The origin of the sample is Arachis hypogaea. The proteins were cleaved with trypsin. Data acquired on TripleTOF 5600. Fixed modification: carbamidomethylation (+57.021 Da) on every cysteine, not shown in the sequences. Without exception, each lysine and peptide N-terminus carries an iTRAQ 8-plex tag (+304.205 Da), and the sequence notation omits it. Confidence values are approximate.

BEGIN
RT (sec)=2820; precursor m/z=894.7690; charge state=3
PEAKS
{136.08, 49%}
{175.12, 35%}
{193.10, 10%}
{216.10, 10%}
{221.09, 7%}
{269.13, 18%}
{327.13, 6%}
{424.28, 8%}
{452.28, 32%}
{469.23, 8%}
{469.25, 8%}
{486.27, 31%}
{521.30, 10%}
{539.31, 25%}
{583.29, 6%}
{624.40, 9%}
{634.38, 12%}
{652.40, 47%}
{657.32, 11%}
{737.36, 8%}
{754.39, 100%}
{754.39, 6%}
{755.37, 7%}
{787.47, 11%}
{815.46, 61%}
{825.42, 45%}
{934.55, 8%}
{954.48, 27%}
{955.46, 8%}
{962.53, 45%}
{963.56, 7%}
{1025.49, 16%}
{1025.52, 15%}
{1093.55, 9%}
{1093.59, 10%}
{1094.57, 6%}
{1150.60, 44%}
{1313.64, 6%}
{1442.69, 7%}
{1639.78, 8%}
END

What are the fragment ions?
175.12 (y1 +R) | 486.27 (y4 +PVD) | 657.32 (y6 +GN) | 754.39 (y7 +P) | 825.42 (y8 +A) | 954.48 (y9 +E) | 1025.49 (y10 +A) | 452.28 (b1 +F) | 539.31 (b2 +S) | 652.40 (b3 +L) | 815.46 (b4 +Y) | 962.53 (b5 +F) | 1093.55 (b6 +M) | 1150.60 (b7 +G) | 1313.64 (b8 +Y) | 1442.69 (b9 +E) | 583.29 (y5-NH3) | 737.36 (y7-NH3) | 469.23 (y9-NH3²⁺) | 521.30 (b2-H2O) | 634.38 (b3-H2O) | 1639.78 (b11-H2O) | 424.28 (a1) | 624.40 (a3) | 787.47 (a4) | 193.10 (int. GY-CO) | 216.10 (int. NT) | 221.09 (int. GY) | 269.13 (int. PGN) | 136.08 (immonium Y)

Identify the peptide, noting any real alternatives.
{"FSLYFMGYENTAEAPGNPVDR": "99%"}

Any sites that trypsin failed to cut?
None.

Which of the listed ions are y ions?
y1, y4, y6, y7, y8, y9 and y10.

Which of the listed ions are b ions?
b1, b2, b3, b4, b5, b6, b7, b8 and b9.